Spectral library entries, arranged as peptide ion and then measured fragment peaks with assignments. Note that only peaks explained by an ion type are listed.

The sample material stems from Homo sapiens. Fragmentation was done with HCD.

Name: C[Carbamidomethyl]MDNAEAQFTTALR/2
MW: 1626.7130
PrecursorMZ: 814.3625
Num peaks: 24
120.081 12 Imm-F
133.043 23 a1
175.118 47 y1
200.102 30 internal-AQ
264.082 41 a2
288.202 11 y2
292.077 29 b2
359.237 13 y3
407.104 39 b3
460.286 19 y4
504.120 15 b4-NH3
521.147 15 b4
561.333 32 y5
575.156 29 b5-NH3
592.180 25 b5
708.401 49 y6
836.459 54 y7
907.497 100 y8
1018.531 11 y9-H2O
1036.540 82 y9
1107.575 36 y10
1221.620 38 y11
1319.620 12 y12-NH3
1336.644 54 y12
Conf.: firm

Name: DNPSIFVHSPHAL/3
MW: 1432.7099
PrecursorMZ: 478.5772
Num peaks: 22
110.072 100 Imm-H
120.081 88 Imm-F
132.102 24 y1
202.082 36 a2
203.139 26 y2
212.067 29 b2-H2O
213.051 64 b2-NH3
230.077 61 b2
280.166 33 internal-PSI-H2O
298.176 27 internal-PSI
331.174 31 y6(2+)
340.198 49 y3
402.221 48 y11(3+)
437.251 55 y4
445.244 29 internal-PSIF
454.243 32 y8(2+)
524.283 42 y5
554.302 35 y10(2+)
602.828 34 y11(2+)
661.342 55 y6
760.411 29 y7
907.478 36 y8
Conf.: firm

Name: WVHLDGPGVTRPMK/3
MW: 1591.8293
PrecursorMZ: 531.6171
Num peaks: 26
110.072 100 Imm-H
129.103 81 y1-H2O
130.087 31 y1-NH3
147.113 35 y1
159.092 54 Imm-W
240.135 12 internal-GVT-H2O
258.146 16 internal-GVT
258.161 66 a2
286.140 30 internal-LDG
366.178 21 internal-HLD
375.207 15 y3
423.218 35 b3
436.569 48 y12(3+)
443.253 22 y8(2+)
471.764 32 y9(2+)
529.278 14 y10(2+)
585.821 16 y11(2+)
614.347 14 y5-H2O
632.356 90 y5
654.349 55 y12(2+)
708.348 26 b6
731.425 18 y6
788.447 51 y7
862.423 18 b8
942.521 26 y9
1057.547 35 y10
Conf.: firm

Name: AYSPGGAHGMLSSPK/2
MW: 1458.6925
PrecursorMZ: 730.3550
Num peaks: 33
110.071 15 Imm-H
129.102 28 y1-H2O
136.075 27 Imm-Y
147.112 14 y1
157.097 7 internal-SP-CO
185.092 3 internal-SP
207.112 42 a2
212.102 4 internal-PGG
226.155 10 y2-H2O
235.107 36 b2
244.165 45 y2
251.104 3 internal-YS
283.140 7 internal-PGGA
304.130 3 b3-H2O
322.139 10 b3
331.198 9 y3
418.232 8 y4
428.718 5 y8(2+)
492.754 6 y10(2+)
521.262 13 y11(2+)
531.312 7 y5
560.782 6 y12-H2O(2+)
569.786 100 y12(2+)
604.297 16 y13-H2O(2+)
613.302 44 y13(2+)
662.359 3 y6
719.378 20 y7
721.353 19 precursor-H2O(2+)
856.434 17 y8
984.494 11 y10
1041.511 11 y11
1138.566 28 y12
1225.596 7 y13
Conf.: firm